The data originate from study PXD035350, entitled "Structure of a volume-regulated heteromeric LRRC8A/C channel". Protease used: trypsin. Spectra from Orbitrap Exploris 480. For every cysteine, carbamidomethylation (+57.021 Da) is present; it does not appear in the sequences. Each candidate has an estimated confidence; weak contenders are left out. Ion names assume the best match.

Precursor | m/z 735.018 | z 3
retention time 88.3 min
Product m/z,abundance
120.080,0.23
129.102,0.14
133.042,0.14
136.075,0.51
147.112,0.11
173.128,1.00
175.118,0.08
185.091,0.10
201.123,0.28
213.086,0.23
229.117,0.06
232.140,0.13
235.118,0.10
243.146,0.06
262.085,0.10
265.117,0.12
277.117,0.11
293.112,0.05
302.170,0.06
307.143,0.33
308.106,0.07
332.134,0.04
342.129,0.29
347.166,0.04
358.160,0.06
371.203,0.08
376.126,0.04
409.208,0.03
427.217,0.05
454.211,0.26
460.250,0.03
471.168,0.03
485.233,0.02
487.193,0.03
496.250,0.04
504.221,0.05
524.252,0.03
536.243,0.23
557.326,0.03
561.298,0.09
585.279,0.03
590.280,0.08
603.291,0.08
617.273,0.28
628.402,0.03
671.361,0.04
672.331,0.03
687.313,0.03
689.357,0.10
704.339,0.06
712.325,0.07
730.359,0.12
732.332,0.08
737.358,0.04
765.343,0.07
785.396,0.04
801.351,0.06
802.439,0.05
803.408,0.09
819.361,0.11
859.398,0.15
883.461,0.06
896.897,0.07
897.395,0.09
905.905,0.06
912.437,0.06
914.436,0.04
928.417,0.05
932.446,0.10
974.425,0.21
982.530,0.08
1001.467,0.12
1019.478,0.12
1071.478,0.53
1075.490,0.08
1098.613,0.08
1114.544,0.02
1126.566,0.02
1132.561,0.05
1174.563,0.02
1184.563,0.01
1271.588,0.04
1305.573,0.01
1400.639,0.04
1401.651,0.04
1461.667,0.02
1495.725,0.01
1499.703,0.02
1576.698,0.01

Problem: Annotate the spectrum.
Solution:
173.13 → a2
1071.48 → y8
136.08 → immonium Y
307.14 → y2
342.13 → int. PDE
201.12 → b2
617.27 → y4
454.21 → y3
536.24 → y8++
120.08 → immonium F
213.09 → int. PD
974.43 → y7
859.40 → y6
133.04 → immonium C(cam)
129.10 → y1-H2O
1001.47 → b9-H2O
1019.48 → b9
730.36 → y5
147.11 → y1
185.09 → int. PD-CO
932.45 → b8
262.09 → int. TC
803.41 → b7
308.11 → int. FC
765.34 → int. PDELYF
229.12 → int. VE
358.16 → int. DEL
243.15 → int. NK
704.34 → b6
302.17 → b3
504.22 → int. TCNK
427.22 → int. ESLP
1132.56 → b10
914.44 → b8-H2O
785.40 → b7-H2O
1401.65 → y11 13C
1271.59 → y10
1400.64 → y11
376.13 → int. TCN
687.31 → b6-NH3
471.17 → int. YFC
1499.70 → y12
1114.54 → b10-H2O
1184.56 → y9

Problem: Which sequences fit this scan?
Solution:
* SITCNKVESLPDELYFCK	99%

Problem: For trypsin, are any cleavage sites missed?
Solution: 1, C-terminal to K6.

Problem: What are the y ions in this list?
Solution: y1, y2, y3, y4, y5, y6, y7, y8, y9, y10, y11 and y12.

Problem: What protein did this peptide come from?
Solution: Volume-regulated anion channel subunit LRRC8C (LRRC8C, Q8TDW0, Homo sapiens), residues 712 to 729 (other genes whose proteins hold it: 1).